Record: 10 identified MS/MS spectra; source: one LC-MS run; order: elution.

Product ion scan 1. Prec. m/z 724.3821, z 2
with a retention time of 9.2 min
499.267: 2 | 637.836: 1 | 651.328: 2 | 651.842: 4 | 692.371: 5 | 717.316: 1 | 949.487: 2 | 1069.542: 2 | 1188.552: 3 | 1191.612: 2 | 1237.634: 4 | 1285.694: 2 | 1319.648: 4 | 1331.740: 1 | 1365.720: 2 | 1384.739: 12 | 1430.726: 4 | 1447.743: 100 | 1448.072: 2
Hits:
1. VRAGDNKYM(+15.99)HLK (confidence 0.90)
Modified residues: oxidation on M9
Monoisotopic mass: 1446.7402 Da
Intensity explained: 70%
Bonds covered: 3 of 11
Protein: Cystatin-A (CSTA, P01040)
Species: Homo sapiens
Identified fragments: b5 = 499.267 | b11++ = 651.328 | y7 = 949.487 | b10 = 1188.552 | parent = 1447.743

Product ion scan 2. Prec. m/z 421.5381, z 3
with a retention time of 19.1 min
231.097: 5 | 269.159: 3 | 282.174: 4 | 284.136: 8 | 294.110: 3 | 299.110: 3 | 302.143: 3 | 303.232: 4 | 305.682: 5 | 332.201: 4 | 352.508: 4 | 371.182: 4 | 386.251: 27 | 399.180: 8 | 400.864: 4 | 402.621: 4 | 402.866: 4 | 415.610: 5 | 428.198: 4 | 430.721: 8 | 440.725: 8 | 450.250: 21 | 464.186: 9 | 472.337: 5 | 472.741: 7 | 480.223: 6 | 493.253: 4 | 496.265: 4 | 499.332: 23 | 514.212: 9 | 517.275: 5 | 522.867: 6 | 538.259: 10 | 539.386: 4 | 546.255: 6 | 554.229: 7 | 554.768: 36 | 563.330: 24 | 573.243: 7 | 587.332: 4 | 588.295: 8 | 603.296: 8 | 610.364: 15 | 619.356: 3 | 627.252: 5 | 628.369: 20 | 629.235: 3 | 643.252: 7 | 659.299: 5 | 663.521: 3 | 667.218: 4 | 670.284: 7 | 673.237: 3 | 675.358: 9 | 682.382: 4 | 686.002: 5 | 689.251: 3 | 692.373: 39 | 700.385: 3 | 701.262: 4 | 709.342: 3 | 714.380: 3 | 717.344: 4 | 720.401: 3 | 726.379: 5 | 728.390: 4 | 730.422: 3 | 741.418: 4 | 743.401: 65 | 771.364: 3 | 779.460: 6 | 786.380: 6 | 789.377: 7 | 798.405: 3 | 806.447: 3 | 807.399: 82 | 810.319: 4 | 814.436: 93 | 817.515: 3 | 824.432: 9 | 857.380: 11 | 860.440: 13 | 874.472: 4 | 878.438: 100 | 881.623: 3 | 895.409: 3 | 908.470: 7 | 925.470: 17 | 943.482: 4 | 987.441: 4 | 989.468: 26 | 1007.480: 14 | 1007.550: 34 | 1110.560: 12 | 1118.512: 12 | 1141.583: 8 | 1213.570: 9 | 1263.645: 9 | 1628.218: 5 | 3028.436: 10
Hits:
1. GPTEADELM(+15.99)KR (confidence 0.99)
Modified residues: oxidation on M9
Monoisotopic mass: 1261.5973 Da
Intensity explained: 58%
Bonds covered: 8 of 10
Protein: Glucose-6-phosphate 1-dehydrogenase (G6PD, P11413)
Species: Homo sapiens
Identified fragments: y4++ = 282.174 | y3-CH4SO = 386.251 | y7-H2O++ = 430.721 | y3 = 450.250 | y4-CH4SO = 499.332 | int PTEAD = 514.212 | y9-NH3++ = 546.255 | y9++ = 554.768 | y4 = 563.330 | y10++ = 603.296 | int PTEADE = 643.252 | y5-NH3 = 675.358 | y5 = 692.373 | y6-CH4SO = 743.401 | y6-H2O = 789.377 | y6 = 807.399 | y7-CH4SO = 814.436 | y7-H2O = 860.440 | y7 = 878.438 | y8-CH4SO = 943.482 | y8-H2O = 989.468 | y8 = 1007.480 | y10-CH4SO = 1141.583

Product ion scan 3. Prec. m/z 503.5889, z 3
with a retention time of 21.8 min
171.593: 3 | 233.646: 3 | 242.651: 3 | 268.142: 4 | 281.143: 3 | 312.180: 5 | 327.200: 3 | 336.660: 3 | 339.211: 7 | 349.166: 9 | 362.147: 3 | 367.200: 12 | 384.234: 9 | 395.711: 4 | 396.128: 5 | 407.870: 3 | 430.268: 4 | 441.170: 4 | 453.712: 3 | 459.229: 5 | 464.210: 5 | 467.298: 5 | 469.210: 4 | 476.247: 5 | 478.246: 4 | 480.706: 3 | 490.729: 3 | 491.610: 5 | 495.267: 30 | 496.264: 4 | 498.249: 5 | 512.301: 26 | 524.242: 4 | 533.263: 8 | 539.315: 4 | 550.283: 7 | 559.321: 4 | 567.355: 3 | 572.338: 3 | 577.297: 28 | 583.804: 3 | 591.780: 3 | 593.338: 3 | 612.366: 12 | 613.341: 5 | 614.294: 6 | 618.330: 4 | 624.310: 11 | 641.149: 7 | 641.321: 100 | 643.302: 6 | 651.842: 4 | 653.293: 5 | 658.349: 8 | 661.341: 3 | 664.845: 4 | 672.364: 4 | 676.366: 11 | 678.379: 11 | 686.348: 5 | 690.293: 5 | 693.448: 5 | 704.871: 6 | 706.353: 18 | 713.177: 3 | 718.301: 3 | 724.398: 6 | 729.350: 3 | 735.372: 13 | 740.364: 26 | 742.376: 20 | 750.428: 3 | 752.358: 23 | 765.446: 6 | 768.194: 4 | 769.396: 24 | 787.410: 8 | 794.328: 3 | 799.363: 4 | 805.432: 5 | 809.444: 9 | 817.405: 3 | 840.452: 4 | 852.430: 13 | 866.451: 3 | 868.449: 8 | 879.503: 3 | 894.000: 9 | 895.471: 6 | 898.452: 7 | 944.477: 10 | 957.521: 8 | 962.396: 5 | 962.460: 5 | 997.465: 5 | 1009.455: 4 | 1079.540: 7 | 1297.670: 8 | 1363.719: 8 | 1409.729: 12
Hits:
1. QRVQEQVM(+15.99)M(+15.99)TVK (confidence 0.90)
Modified residues: oxidation on M8 and oxidation on M9
Monoisotopic mass: 1507.7487 Da
Intensity explained: 27%
Bonds covered: 4 of 11
Protein: Plakophilin-1 (PKP1, Q13835)
Species: Homo sapiens
Identified fragments: b2-NH3 = 268.142 | b3 = 384.234 | y4-H2O = 476.247 | y8-NH3++ = 490.729 | b4-NH3 = 495.267 | b4 = 512.301 | y5-CH4SO = 577.297 | b5-NH3 = 624.310 | y6-CH4SO = 676.366 | y6 = 740.364 | b6-NH3 = 752.358 | b6 = 769.396 | b7 = 868.449 | y8 = 997.465

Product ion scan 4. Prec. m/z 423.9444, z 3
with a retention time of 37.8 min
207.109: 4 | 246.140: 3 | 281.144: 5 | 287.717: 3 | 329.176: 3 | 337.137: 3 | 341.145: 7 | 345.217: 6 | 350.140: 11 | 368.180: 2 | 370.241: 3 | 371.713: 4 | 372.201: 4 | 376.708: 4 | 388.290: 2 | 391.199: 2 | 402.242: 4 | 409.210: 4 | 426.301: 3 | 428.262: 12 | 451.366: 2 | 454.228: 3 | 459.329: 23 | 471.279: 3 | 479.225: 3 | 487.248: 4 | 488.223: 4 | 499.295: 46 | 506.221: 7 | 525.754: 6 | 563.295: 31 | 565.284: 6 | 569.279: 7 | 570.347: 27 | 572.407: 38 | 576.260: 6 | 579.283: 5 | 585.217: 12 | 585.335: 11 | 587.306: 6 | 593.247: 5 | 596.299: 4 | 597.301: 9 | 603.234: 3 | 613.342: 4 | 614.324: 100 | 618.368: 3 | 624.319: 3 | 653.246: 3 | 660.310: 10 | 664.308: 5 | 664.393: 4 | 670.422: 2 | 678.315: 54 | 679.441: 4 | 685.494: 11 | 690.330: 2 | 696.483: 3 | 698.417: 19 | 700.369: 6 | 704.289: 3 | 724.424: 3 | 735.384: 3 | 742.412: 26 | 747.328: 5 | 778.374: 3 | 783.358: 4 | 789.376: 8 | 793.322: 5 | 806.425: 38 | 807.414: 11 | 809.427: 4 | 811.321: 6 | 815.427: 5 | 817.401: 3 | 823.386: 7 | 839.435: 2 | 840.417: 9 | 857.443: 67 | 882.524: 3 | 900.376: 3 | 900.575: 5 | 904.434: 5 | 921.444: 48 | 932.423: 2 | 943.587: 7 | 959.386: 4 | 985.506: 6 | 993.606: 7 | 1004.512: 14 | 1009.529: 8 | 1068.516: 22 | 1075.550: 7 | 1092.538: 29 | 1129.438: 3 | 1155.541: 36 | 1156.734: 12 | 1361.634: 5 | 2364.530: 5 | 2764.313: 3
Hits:
1. LKQSQLLALKK (confidence 0.90)
Modified residues: none
Monoisotopic mass: 1268.8180 Da
Intensity explained: 15%
Bonds covered: 6 of 10
Protein: CDK5 regulatory subunit-associated protein 3 (CDK5RAP3, Q96JB5)
Species: Homo sapiens
Identified fragments: b3 = 370.241 | y3 = 388.290 | y4 = 459.329 | y10-NH3++ = 570.347 | y5 = 572.407 | b5 = 585.335 | a6 = 670.422 | y6 = 685.494 | b6 = 698.417 | b8 = 882.524 | y8 = 900.575 | y10 = 1156.734

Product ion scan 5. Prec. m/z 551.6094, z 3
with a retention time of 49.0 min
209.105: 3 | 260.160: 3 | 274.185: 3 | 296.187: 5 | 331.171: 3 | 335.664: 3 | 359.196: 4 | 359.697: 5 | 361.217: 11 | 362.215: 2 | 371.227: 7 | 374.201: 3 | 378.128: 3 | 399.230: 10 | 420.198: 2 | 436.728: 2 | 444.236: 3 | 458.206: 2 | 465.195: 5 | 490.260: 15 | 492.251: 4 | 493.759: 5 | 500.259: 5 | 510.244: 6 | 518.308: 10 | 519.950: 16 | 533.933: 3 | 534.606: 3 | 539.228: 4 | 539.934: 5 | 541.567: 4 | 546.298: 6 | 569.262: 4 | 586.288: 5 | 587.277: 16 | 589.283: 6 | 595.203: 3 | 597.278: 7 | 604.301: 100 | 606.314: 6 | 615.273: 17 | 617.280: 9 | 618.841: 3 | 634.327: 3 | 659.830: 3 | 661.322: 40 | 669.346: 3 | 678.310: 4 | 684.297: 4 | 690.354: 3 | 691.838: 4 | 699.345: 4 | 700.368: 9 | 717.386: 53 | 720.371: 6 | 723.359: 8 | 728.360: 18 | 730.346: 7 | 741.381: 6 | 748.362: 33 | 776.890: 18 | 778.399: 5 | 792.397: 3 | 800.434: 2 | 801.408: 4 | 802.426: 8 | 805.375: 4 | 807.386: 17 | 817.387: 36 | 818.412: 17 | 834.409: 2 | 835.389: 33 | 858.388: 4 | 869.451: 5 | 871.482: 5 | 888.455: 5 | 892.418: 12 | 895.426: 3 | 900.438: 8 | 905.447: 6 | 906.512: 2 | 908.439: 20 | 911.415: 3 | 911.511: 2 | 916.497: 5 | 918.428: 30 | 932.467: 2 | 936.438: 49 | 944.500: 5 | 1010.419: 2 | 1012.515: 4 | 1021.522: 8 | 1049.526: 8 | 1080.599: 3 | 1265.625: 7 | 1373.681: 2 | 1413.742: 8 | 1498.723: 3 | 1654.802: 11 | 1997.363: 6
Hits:
1. IREFDSSTLNESVR (confidence 0.99)
Modified residues: none
Monoisotopic mass: 1651.8166 Da
Intensity explained: 56%
Bonds covered: 10 of 13
Protein: Protein YIPF6 (YIPF6, Q96EC8)
Species: Homo sapiens
Identified fragments: y2 = 274.185 | b5++ = 331.171 | y6++ = 359.196 | y3 = 361.217 | b3 = 399.230 | y8-H2O++ = 444.236 | y4 = 490.260 | a4 = 518.308 | b4 = 546.298 | y5-H2O = 586.288 | y5-NH3 = 587.277 | y5 = 604.301 | b5 = 661.322 | y6-NH3 = 700.368 | y6 = 717.386 | b6-H2O = 730.346 | b6 = 748.362 | y7-NH3 = 801.408 | b7-H2O = 817.387 | b7 = 835.389 | a8 = 908.439 | b8-H2O = 918.428 | b8 = 936.438 | a9 = 1021.522 | b9 = 1049.526

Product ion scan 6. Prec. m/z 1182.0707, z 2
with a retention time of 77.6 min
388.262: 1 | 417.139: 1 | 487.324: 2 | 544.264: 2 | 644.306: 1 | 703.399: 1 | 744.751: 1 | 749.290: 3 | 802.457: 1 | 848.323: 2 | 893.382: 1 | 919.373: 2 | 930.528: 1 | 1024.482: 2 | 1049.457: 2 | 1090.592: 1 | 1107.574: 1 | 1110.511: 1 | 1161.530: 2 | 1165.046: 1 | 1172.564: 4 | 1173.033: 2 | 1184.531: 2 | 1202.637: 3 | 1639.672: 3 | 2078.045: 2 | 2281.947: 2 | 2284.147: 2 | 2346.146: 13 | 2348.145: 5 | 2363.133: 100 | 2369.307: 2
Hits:
1. M(+15.99)ESADQAVAELNGTQVESVQLK (confidence 0.90)
Modified residues: oxidation on M1
Monoisotopic mass: 2362.1322 Da
Intensity explained: 69%
Bonds covered: 8 of 21
Protein: Negative elongation factor E (NELFE, P18615)
Species: Homo sapiens
Identified fragments: y3 = 388.262 | b4-H2O = 417.139 | y4 = 487.324 | y6 = 703.399 | b7 = 749.290 | y7 = 802.457 | b9 = 919.373 | y8 = 930.528 | b11 = 1161.530 | y11 = 1202.637 | parent = 2363.133

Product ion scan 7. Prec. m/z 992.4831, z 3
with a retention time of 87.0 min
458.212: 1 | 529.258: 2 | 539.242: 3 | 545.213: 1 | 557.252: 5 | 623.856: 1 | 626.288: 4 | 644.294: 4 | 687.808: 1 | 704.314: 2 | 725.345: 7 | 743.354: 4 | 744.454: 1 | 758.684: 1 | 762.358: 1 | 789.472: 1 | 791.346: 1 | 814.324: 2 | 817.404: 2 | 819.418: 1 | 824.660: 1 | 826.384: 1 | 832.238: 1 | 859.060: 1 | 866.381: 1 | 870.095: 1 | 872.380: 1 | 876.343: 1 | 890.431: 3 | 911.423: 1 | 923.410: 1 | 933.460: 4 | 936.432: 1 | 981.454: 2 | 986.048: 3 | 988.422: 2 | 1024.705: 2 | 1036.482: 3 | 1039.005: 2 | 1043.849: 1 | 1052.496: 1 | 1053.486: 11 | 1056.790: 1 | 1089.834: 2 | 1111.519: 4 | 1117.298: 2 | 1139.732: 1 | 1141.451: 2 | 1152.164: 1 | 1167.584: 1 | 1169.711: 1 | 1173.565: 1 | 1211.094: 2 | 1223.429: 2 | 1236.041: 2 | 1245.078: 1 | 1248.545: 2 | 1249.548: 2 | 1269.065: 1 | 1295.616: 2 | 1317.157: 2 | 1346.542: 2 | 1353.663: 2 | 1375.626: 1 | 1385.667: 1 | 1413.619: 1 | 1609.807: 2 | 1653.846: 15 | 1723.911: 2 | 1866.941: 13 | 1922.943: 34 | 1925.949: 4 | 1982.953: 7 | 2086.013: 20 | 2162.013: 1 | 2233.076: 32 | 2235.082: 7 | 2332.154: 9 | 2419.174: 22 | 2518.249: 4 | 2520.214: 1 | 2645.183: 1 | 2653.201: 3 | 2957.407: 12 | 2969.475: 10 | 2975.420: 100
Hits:
1. EAAADVSVFYGPDPPTITVSSDRDAAPAR (confidence 0.90)
Modified residues: none
Monoisotopic mass: 2974.4308 Da
Intensity explained: 65%
Bonds covered: 9 of 28
Protein: V-set and immunoglobulin domain-containing protein 10-like (VSIG10L, Q86VR7)
Species: Homo sapiens
Identified fragments: a6 = 529.258 | b6-H2O = 539.242 | b6 = 557.252 | b7 = 644.294 | b8-H2O = 725.345 | b8 = 743.354 | b9 = 890.431 | y18++ = 933.460 | b10 = 1053.486 | y25++ = 1317.157 | y16 = 1653.846 | y19 = 1922.943 | y20 = 2086.013 | y21 = 2233.076 | y22 = 2332.154 | y23 = 2419.174 | y24 = 2518.249 | parent = 2975.420

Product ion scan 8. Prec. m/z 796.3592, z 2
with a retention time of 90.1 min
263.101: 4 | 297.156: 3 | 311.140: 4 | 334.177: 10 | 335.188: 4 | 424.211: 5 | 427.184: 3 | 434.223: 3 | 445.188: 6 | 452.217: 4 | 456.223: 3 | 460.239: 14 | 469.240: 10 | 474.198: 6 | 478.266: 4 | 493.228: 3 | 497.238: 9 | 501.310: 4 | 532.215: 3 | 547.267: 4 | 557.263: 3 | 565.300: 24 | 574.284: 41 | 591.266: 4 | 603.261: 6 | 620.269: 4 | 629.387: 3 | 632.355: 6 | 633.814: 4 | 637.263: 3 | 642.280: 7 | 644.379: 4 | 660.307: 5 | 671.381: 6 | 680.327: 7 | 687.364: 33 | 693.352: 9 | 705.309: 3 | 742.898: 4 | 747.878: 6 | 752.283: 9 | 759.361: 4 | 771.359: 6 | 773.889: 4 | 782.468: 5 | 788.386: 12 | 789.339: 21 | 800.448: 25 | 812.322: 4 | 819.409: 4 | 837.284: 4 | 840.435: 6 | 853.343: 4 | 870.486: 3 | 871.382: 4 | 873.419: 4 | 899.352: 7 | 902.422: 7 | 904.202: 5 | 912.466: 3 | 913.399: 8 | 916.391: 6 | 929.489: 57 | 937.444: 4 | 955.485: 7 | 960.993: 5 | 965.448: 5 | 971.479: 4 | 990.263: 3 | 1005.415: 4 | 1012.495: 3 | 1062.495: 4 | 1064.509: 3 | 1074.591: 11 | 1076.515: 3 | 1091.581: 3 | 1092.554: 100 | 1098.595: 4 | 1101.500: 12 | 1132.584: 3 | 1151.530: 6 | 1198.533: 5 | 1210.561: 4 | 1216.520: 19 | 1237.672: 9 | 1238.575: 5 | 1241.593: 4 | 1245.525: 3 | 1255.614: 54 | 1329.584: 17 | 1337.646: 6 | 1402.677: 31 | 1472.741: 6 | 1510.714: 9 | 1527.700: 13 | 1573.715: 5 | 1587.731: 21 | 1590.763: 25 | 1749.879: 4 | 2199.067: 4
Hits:
1. DFLDM(+15.99)NFQSLAM(+15.99)K (confidence 0.90)
Modified residues: oxidation on M5 and oxidation on M12
Monoisotopic mass: 1590.7058 Da
Intensity explained: 13%
Bonds covered: 7 of 12
Protein: RelA-associated inhibitor (PPP1R13L, Q8WUF5)
Species: Homo sapiens
Identified fragments: b2 = 263.101 | y4 = 478.266 | y5 = 565.300 | y6 = 693.352 | b6 = 752.283 | y7 = 840.435 | b7 = 899.352 | y8-NH3 = 937.444 | y9 = 1101.500 | y10-H2O = 1198.533 | y10 = 1216.520 | y11 = 1329.584

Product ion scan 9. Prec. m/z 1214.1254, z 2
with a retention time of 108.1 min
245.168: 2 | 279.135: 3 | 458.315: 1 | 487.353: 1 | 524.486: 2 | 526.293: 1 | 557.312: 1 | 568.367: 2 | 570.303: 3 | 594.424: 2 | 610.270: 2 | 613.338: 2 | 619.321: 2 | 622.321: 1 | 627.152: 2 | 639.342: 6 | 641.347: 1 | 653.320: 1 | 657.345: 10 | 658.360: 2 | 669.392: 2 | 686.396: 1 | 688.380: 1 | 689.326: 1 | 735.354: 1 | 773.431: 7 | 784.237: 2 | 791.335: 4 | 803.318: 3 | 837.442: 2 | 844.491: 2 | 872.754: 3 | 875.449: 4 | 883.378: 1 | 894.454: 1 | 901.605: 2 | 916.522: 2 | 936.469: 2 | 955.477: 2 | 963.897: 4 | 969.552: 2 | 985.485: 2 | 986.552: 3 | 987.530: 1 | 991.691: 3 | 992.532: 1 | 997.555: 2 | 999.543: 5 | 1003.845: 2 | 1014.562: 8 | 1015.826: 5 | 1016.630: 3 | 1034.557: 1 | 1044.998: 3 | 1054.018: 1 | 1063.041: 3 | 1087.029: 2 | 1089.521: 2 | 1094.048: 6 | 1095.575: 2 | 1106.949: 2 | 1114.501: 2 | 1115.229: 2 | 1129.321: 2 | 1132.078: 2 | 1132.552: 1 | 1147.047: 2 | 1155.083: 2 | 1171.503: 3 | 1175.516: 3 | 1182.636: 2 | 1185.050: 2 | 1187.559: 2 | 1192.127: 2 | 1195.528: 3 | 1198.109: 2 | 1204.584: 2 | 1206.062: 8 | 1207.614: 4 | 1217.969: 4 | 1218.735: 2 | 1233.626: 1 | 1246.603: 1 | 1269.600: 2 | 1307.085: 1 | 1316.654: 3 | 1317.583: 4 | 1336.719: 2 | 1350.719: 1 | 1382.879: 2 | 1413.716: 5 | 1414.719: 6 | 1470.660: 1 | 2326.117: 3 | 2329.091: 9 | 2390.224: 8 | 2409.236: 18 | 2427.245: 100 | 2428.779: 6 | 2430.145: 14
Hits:
1. AVASLNTPFIPANPNM(+15.99)SPLESIK (confidence 0.90)
Modified residues: oxidation on M16
Monoisotopic mass: 2426.2515 Da
Intensity explained: 40%
Bonds covered: 8 of 22
Protein: Bifunctional epoxide hydrolase 2 (EPHX2, P34913)
Species: Homo sapiens
Identified fragments: b7-H2O = 639.342 | b7 = 657.345 | y6-NH3 = 669.392 | y6 = 686.396 | y7 = 773.431 | y15++ = 837.442 | y17++ = 936.469 | a10 = 986.552 | b10-NH3 = 997.555 | b10 = 1014.562 | b12 = 1182.636 | y12 = 1316.654 | y13 = 1413.716 | y13 isotope = 1414.719 | parent = 2427.245

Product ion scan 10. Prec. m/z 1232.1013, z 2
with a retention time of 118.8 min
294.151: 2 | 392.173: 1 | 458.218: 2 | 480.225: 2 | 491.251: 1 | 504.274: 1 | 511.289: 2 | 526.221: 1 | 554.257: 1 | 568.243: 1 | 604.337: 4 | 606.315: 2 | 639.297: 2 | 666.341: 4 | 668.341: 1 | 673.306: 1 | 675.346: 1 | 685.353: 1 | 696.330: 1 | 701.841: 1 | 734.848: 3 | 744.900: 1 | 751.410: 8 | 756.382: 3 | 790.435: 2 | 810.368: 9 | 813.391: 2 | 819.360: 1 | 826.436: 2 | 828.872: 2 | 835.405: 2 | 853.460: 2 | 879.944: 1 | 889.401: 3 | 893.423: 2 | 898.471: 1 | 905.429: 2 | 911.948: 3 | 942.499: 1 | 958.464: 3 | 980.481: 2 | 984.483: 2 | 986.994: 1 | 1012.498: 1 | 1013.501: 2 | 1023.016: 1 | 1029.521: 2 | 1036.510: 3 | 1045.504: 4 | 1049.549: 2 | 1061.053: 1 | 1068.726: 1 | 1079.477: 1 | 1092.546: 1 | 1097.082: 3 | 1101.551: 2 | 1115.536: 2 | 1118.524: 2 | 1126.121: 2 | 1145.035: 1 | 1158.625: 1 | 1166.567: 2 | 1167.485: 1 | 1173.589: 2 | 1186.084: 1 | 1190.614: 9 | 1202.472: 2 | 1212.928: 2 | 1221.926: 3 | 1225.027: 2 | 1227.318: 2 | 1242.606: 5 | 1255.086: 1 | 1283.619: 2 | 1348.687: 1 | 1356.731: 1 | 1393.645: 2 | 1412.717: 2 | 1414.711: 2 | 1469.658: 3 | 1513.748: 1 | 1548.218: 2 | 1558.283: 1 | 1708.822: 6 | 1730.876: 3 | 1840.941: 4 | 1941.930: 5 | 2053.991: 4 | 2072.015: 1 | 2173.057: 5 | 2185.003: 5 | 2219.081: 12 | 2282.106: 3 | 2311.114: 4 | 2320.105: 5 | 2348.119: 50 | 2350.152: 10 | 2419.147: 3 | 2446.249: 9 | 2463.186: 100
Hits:
1. TKPM(+15.99)LETEVLDNDGGGLATIFEP (confidence 0.90)
Modified residues: oxidation on M4
Monoisotopic mass: 2462.1887 Da
Intensity explained: 47%
Bonds covered: 7 of 22
Protein: Exportin-5 (XPO5, Q9HAV4)
Species: Homo sapiens
Identified fragments: int TIFE = 491.251 | y5 = 606.315 | y7 = 790.435 | b16-NH3++ = 828.872 | b20++ = 1036.510 | b9 = 1045.504 | b21-NH3++ = 1101.551 | b10 = 1158.625 | b19-NH3 = 1941.930 | b20-H2O = 2053.991 | b20 = 2072.015 | b21 = 2219.081 | b22 = 2348.119 | parent = 2463.186
Probable second peptide in the scan: VGEPGQAGNPALVSAYGTGLEGGTTGIQSEFFINTTR/3 at m/z 1232.94, with y5 = 604.337 | b8 = 696.330 | y6 = 751.410 | b9 = 810.368 | y7 = 898.471 | b13 = 1190.614 | y10 = 1242.606 | b15 = 1348.687 | y12 = 1412.717

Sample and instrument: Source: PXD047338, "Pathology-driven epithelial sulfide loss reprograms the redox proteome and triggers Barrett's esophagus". Material from Homo sapiens was analysed. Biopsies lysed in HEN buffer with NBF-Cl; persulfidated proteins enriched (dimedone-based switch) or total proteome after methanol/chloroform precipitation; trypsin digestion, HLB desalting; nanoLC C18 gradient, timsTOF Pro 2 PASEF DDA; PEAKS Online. Proteins were subjected to digestion with trypsin. Acquired on timsTOF Pro 2.